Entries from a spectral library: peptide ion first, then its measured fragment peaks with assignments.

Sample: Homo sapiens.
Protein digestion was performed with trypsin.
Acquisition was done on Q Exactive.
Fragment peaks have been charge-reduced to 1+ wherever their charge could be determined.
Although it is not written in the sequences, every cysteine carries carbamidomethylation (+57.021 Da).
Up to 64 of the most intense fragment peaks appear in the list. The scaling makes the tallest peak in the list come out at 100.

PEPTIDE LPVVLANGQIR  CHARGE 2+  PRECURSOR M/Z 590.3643
84.045[14] (immonium Q-NH3),
84.081[25],
86.097[94] (immonium L/I),
88.040[3],
101.071[9] (immonium Q),
102.055[9],
110.071[18],
119.277[2],
120.081[41],
123.887[2],
126.055[3],
129.102[38],
130.049[4],
130.065[3],
130.087[4],
133.043[3],
136.075[51],
141.055[2],
143.118[12],
147.113[5],
155.070[17],
157.075[2],
158.092[2] (y1-NH3),
159.091[5],
159.807[3],
169.133[51] (int PV-CO),
171.149[9] (int VV-CO),
173.128[16],
175.119[26] (y1),
183.149[39] (a2),
185.164[4] (int VL-CO),
197.128[67] (int PV),
199.107[3],
199.144[5] (int VV),
201.123[10],
211.144[68] (b2),
213.159[4] (int VL),
217.097[3],
235.144[5],
242.150[3] (int QI),
258.145[3],
262.150[4],
272.171[12],
288.205[3] (y2),
292.202[4] (b3-H2O),
296.196[47] (int PVV),
310.212[34] (b3),
326.184[2],
328.115[4],
381.286[17] (a4),
409.279[25] (b4),
469.250[3],
473.284[12] (y4),
502.193[3],
587.325[24] (y5),
628.304[3],
658.361[71] (y6),
694.347[5],
754.417[3] (y7-NH3),
771.445[100] (y7),
870.513[89] (y8),
969.580[46] (y9),
1043.732[3],
1066.637[24] (y10)
How sure: 99%

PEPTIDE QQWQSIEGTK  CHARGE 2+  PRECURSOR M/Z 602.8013
84.045[31] (immonium E-H2O),
84.081[37] (immonium K-NH3),
86.097[37] (immonium L/I),
96.813[5],
101.071[35] (a1),
102.055[13] (immonium E),
104.071[15],
110.071[17],
120.080[5],
128.082[6],
129.066[27],
129.102[42] (y1-H2O),
130.065[12],
130.086[19] (y1-NH3),
136.075[36],
143.118[4],
146.092[28],
147.113[33] (y1),
159.077[5] (int GT),
159.091[86] (immonium W),
159.863[5],
170.059[6],
173.128[6],
175.118[13],
187.086[13],
195.076[6],
203.138[20],
204.113[6],
211.118[15],
212.103[6],
229.131[4] (a2),
229.153[6],
231.133[5] (y2-NH3),
239.114[32] (b2-H2O),
240.097[35] (b2-NH3),
248.160[5] (y2),
257.124[14] (b2),
265.119[4],
298.119[13],
305.182[41] (y3),
315.144[17] (int QW),
381.156[5],
401.215[5],
409.147[6],
416.212[11] (y4-H2O),
426.174[12] (b3-NH3),
434.222[29] (y4),
443.203[5] (b3),
457.713[6],
513.762[4],
545.042[6],
547.307[5] (y5),
553.250[6] (b4-H2O),
616.320[4],
634.340[56] (y6),
640.278[5] (b5-H2O),
735.347[4],
745.377[25] (y7-NH3),
762.392[13] (y7),
861.446[5],
948.478[40] (y8),
975.488[13],
1169.553[11],
1186.587[100]
How sure: 99%

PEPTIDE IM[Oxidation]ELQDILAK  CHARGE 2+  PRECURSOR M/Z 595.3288
84.045[8] (immonium E-H2O),
84.081[14] (immonium K-NH3),
86.097[49] (immonium L/I),
87.056[4],
91.058[5],
96.805[3],
98.097[9],
101.071[10] (immonium Q),
102.055[2] (immonium E),
110.071[5],
120.081[10],
129.102[14] (y1-H2O),
130.065[4],
130.086[5] (y1-NH3),
136.075[7],
141.102[4],
143.118[100],
147.113[14] (y1),
159.092[2],
169.134[11],
169.170[5],
171.112[2],
171.149[7],
175.119[6],
180.102[20],
186.123[3],
197.128[8] (b2-CH4SO),
197.164[10],
199.144[4],
213.087[2],
215.139[3],
218.150[13] (y2),
229.100[6],
231.097[3],
242.186[24],
244.165[5],
261.126[6] (b2),
285.008[2],
313.187[4],
331.234[4] (y3),
354.147[4],
355.068[7],
357.065[7],
365.219[8],
390.169[4] (b3),
427.181[3],
467.732[6],
494.262[2],
538.212[3],
566.253[4],
637.286[4],
687.400[2] (y6),
705.384[5],
738.340[9],
779.404[7],
800.480[4] (y7),
837.404[4],
920.429[19],
929.522[5] (y8),
934.458[4],
992.514[5],
1019.506[7],
1020.495[5],
1534.761[7]
How sure: 99%

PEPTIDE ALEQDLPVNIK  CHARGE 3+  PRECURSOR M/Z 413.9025
86.097[100] (immonium L/I),
87.044[3],
88.040[5] (immonium D),
89.023[3],
89.060[8],
100.253[2],
101.071[3] (immonium Q),
102.055[3] (immonium E),
120.081[2],
129.066[2],
129.102[10] (y1-H2O),
133.064[4],
133.086[10],
136.076[4],
147.112[10] (y1),
155.070[3],
157.133[19] (a2),
159.776[3],
169.133[4] (int PV-CO),
170.060[3],
185.128[17] (b2),
197.128[3] (int PV),
200.139[3],
201.122[3],
214.116[2] (int VN),
234.091[4],
240.097[12],
244.093[2] (int QD),
260.196[4] (y2),
282.016[3],
285.683[12] (y5++),
301.140[3],
306.019[3],
311.169[20] (int PVN),
314.169[4] (b3),
325.162[3],
355.124[15],
357.210[2] (y3-NH3),
373.138[3],
374.238[9] (y3),
395.168[2],
396.260[4],
424.255[2] (int LPVN),
473.307[8] (y4),
483.291[3],
570.359[29] (y5),
570.440[3],
598.327[3]
How sure: 99%

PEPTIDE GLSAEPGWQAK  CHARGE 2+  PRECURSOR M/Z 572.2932
120.081[12],
124.039[1],
129.102[12] (y1-H2O),
130.086[6] (y1-NH3),
131.081[7] (int SA-CO),
136.075[3],
143.118[34] (a2),
147.112[8] (y1),
159.077[14] (int SA),
159.089[2] (immonium W),
159.706[2],
167.081[5],
171.112[16] (b2),
173.128[3],
175.119[10],
187.071[3],
195.076[2],
201.086[2] (int AE),
210.025[2],
212.102[3],
213.086[2],
218.150[2] (y2),
223.106[1],
230.113[3],
240.134[10] (b3-H2O),
244.168[2],
249.098[2],
258.145[8] (b3),
283.172[8],
288.117[6] (int SAE),
311.170[7] (b4-H2O),
327.130[2],
328.198[2] (y3-H2O),
329.182[2] (b4),
341.159[1] (int PGW),
343.683[7] (y6++),
346.207[5] (y3),
395.191[2],
430.234[2],
440.217[2] (b5-H2O),
452.192[2],
460.288[3],
469.219[7] (int PGWQ),
526.740[1],
532.289[2] (y4),
540.255[5] (int PGWQA),
559.354[7],
563.719[2],
589.312[2] (y5),
660.403[14],
669.333[2] (y6-NH3),
686.361[62] (y6),
797.392[6] (y7-H2O),
815.402[7] (y7),
818.430[2],
886.436[6] (y8),
938.440[6],
939.421[2],
973.479[11] (y9),
1101.272[2],
1121.470[6],
1143.452[100],
1174.538[1],
1457.698[9]
How sure: 99%